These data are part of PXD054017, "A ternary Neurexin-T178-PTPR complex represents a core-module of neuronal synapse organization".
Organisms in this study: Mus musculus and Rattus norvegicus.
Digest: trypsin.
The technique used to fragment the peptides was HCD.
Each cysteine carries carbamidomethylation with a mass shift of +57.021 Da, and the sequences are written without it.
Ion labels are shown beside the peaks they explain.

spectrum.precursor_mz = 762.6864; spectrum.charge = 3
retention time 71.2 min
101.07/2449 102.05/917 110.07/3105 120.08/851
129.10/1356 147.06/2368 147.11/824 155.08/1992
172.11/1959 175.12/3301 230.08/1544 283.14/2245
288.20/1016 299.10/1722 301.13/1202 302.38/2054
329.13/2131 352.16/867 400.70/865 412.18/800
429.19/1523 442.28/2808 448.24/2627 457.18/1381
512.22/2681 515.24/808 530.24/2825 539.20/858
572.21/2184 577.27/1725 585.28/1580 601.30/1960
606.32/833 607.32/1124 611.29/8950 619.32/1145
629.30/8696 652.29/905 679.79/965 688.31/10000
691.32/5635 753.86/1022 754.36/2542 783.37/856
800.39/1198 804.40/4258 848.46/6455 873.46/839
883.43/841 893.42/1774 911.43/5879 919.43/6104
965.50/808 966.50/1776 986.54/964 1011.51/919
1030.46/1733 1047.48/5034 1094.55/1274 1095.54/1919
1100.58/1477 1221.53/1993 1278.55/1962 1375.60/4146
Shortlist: none found